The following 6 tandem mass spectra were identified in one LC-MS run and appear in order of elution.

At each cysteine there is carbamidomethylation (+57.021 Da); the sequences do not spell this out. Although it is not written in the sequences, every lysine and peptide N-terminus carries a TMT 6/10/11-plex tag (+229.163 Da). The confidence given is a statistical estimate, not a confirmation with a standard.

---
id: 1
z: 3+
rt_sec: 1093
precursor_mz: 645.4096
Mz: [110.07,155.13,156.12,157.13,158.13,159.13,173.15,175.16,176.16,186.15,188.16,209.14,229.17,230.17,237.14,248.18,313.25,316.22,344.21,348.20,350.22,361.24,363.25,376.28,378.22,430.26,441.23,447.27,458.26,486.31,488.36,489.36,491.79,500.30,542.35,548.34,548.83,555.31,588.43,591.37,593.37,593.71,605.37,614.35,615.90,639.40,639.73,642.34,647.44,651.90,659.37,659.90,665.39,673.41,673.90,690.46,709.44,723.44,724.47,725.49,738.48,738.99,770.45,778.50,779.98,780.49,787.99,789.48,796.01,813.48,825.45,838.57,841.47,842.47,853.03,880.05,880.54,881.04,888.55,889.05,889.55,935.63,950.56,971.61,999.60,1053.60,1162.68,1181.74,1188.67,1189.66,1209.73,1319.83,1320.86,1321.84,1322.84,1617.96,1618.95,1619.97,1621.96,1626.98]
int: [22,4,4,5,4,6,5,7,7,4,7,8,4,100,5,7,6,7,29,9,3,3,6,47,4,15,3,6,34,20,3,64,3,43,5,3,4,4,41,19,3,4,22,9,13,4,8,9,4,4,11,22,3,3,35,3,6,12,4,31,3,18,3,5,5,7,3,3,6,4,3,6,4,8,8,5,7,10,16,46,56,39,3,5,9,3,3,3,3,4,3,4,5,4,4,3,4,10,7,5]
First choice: NNPSKPLHVIK (prob. 99%)
Ions assigned: 230.17 [intact tag] | 489.36 [y2+] | 889.55 [internal-PSKPLH] | 376.28 [y1+] | 500.30 [b5++] | 588.43 [y3+] | 935.63 [y6+] | 673.90 [b8++] | 458.26 [b2+] | 725.49 [y4+] | 344.21 [b1+] | 110.07 [H immonium] | 605.37 [b7++] | 738.99 [y9++] | 430.26 [a2+] | 723.44 [b9++] | 999.60 [b5+] | 614.35 [a4+] | 642.34 [b4+] | 348.20 [internal-PLH] | 639.73 [precursor-NH3+++] | 209.14 [internal-HV-CO] | 316.22 [a1+] | 363.25 [y4++] | 796.01 [y10++] | 838.57 [y5+] | 447.27 [internal-PLHV] | 779.98 [b10++] | 542.35 [internal-PSK] | 237.14 [internal-HV] | 971.61 [a5+] | 639.40 [precursor-H2O+++] | 555.31 [b3+] | 548.83 [b6++] | 665.39 [b8-NH3++] | 491.79 [b5-NH3++] | 690.46 [y8++] | 350.22 [internal-LHV] | 441.23 [b2-NH3+]

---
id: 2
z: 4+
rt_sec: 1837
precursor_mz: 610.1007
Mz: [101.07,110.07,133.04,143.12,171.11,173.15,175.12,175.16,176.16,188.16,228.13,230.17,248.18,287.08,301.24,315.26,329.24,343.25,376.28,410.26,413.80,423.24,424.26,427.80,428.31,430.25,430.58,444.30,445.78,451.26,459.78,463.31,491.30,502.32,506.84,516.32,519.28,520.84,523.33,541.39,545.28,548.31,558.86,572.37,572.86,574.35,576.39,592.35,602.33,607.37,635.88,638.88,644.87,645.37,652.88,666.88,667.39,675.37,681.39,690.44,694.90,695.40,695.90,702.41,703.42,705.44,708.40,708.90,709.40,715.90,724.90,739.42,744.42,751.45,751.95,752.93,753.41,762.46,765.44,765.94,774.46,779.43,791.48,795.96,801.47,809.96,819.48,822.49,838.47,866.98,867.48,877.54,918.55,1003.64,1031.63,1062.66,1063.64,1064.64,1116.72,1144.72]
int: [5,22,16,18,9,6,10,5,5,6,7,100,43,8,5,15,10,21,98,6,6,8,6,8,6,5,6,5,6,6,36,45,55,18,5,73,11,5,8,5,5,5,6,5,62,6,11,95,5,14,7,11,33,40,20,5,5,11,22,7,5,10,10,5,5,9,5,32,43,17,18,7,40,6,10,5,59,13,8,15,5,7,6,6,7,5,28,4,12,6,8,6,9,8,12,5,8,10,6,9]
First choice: HRPQVAIICGSGLGGLTDK (prob. 99%)
Ions assigned: 230.17 [intact tag] | 376.28 [y1+] | 592.35 [y3+] | 516.32 [b7++] | 572.86 [b8++] | 753.41 [b12++] | 491.30 [y2+] | 459.78 [b6++] | 819.48 [y6+] | 681.39 [b10++] | 110.07 [H immonium] | 652.88 [b9++] | 143.12 [internal-VA-CO] | 724.90 [b11++] | 715.90 [b11-H2O++] | 133.04 [C(cam) immonium] | 762.46 [y5+] | 1031.63 [b7+] | 838.47 [b14++] | 171.11 [internal-VA] | 705.44 [y4+] | 1144.72 [b8+] | 918.55 [b6+] | 523.33 [b2+] | 867.48 [b15++ M+1] | 1003.64 [a7+] | 801.47 [y6-H2O+] | 228.13 [internal-QV] | 1116.72 [a8+] | 451.26 [b6-NH3++] | 866.98 [b15++] | 424.26 [b5++] | 101.07 [Q immonium] | 809.96 [b13++]

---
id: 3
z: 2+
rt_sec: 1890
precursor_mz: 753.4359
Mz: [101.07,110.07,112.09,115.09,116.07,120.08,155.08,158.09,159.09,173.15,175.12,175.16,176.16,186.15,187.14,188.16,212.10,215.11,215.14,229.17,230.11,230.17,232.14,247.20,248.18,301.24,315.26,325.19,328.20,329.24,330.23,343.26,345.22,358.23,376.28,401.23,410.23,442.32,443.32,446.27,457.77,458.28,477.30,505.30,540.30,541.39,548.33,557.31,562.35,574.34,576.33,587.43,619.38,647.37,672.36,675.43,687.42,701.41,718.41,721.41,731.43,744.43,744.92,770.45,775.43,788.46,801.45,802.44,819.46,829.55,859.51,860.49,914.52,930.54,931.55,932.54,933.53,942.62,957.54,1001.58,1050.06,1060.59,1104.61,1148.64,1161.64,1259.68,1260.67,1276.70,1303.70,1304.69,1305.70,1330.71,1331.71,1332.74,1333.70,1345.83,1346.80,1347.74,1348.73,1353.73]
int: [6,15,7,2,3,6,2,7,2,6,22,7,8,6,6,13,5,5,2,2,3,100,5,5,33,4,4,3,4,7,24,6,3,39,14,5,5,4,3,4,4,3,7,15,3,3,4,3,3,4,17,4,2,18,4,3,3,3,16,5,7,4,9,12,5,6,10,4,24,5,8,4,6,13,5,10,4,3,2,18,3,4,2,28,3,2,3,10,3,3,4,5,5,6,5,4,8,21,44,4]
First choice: QFAAATIQTIGR (prob. 99%)
Ions assigned: 230.17 [intact tag] | 358.23 [b1+] | 1148.64 [y11+] | 819.46 [b6+] | 330.23 [a1+] | 175.12 [y1+] | 647.37 [b4+] | 1001.58 [y10+] | 576.33 [b3+] | 718.41 [b5+] | 505.30 [b2+] | 930.54 [y9+] | 770.45 [y7-H2O+] | 932.54 [b7+] | 801.45 [b6-H2O+] | 744.92 [precursor-NH3++] | 859.51 [y8+] | 477.30 [a2+] | 158.09 [y1-NH3+] | 112.09 [R-NH3 immonium] | 101.07 [Q immonium] | 914.52 [b7-H2O+] | 187.14 [internal-TI-CO] | 788.46 [y7+] | 120.08 [F immonium] | 232.14 [y2+] | 212.10 [internal-QT-H2O] | 215.11 [y2-NH3+] | 802.44 [b6-NH3+] | 744.43 [precursor-H2O++] | 1060.59 [b8+] | 446.27 [y4+] | 574.34 [y5+] | 328.20 [y3-NH3+] | 548.33 [a3+] | 557.31 [y5-NH3+] | 345.22 [y3+] | 687.42 [y6+] | 230.11 [internal-QT] | 1161.64 [b9+] | 215.14 [internal-TI] | 619.38 [a4+]

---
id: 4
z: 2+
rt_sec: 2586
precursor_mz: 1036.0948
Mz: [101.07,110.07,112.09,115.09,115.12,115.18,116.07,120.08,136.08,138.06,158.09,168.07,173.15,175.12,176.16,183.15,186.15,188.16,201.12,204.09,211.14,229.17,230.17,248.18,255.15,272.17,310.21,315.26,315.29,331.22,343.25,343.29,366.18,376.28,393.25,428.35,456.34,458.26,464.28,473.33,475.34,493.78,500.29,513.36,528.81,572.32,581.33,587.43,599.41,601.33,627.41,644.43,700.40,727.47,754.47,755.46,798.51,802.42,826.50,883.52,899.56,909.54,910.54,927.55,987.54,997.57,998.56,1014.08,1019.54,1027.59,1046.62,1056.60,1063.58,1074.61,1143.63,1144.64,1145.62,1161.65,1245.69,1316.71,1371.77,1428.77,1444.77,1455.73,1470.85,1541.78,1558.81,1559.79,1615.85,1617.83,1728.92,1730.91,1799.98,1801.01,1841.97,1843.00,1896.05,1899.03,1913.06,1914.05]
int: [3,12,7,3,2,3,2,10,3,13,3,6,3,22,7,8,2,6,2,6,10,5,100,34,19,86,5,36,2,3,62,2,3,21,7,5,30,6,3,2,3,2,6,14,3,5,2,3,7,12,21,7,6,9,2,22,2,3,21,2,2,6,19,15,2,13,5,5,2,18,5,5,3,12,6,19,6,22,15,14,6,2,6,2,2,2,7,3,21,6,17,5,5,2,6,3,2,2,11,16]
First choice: LLGNQATFSPIVTVEPR (prob. 99%)
Ions assigned: 230.17 [intact tag] | 272.17 [y2+] | 343.25 [b1+] | 315.26 [a1+] | 456.34 [b2+] | 755.46 [b5+] | 175.12 [y1+] | 1161.65 [b9+] | 627.41 [b4+] | 826.50 [b6+] | 1615.85 [y15+] | 910.54 [y8+] | 1144.64 [y10+] | 255.15 [y2-NH3+] | 1027.59 [precursor-NH3++] | 1728.92 [y16+] | 1245.69 [y11+] | 927.55 [b7+] | 1316.71 [y12+] | 513.36 [b3+] | 997.57 [y9+] | 1074.61 [b8+] | 601.33 [y5+] | 120.08 [F immonium] | 211.14 [internal-PI] | 727.47 [a5+] | 183.15 [internal-PI-CO] | 112.09 [R-NH3 immonium] | 599.41 [a4+] | 1558.81 [y14+] | 700.40 [y6+] | 1444.77 [y13+] | 1143.63 [b9-H2O+] | 500.29 [y4+] | 1371.77 [b11+] | 909.54 [b7-H2O+] | 310.21 [internal-PIV] | 1056.60 [b8-H2O+] | 428.35 [a2+] | 1046.62 [a8+] | 101.07 [Q immonium] | 158.09 [y1-NH3+] | 1470.85 [b12+] | 201.12 [internal-VT] | 1541.78 [y14-NH3+]

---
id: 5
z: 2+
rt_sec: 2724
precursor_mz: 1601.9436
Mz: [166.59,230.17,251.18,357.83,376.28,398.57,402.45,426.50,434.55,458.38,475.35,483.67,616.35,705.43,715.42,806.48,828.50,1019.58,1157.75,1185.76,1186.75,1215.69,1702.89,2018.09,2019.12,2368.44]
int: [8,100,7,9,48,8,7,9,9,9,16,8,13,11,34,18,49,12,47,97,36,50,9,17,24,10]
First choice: VETGVLKPGMVVTFAPVNVTTEVK (prob. 90%)
Ions assigned: 230.17 [intact tag] | 1185.76 [b7+] | 1215.69 [y9+] | 828.50 [b6+] | 376.28 [y1+] | 715.42 [b5+] | 806.48 [y5+] | 2018.09 [y17+] | 475.35 [y2+] | 616.35 [b4+] | 1019.58 [y7+] | 705.43 [y4+]

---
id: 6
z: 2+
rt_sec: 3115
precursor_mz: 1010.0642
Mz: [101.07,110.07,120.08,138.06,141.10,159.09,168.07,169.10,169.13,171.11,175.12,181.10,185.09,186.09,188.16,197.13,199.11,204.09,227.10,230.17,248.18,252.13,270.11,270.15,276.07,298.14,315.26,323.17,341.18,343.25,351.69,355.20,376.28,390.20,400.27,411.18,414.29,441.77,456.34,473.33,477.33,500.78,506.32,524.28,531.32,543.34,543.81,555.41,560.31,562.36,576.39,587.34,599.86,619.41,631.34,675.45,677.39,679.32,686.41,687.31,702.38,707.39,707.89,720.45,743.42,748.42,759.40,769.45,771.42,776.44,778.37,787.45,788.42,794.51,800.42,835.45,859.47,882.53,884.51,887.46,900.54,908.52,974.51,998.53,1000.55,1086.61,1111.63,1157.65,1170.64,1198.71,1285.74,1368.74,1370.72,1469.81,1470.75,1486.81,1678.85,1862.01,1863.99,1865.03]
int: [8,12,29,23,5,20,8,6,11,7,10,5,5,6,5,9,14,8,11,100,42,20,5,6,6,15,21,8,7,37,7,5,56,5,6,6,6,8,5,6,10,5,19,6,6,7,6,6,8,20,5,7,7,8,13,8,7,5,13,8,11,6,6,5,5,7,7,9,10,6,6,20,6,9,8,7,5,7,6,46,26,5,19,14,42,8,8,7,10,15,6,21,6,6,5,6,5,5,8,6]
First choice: LYITTSLYSAWDK (prob. 99%)
Ions assigned: 230.17 [intact tag] | 376.28 [y1+] | 343.25 [b1+] | 315.26 [a1+] | 159.09 [W immonium] | 506.32 [b2+] | 998.53 [y6+] | 619.41 [b3+] | 748.42 [y4+] | 835.45 [y5+] | 677.39 [y3+] | 908.52 [b6+] | 720.45 [b4+]

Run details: The biological source of the sample is Homo sapiens. Sample conditions: run type: fraction series; material: synovial tissue; mixed groups: rheumatoid arthritis pools and osteoarthritis pools; extract: high pH reversed-phase peptide fraction. The enzyme used for digestion was trypsin. Instrument: Q Exactive, HCD.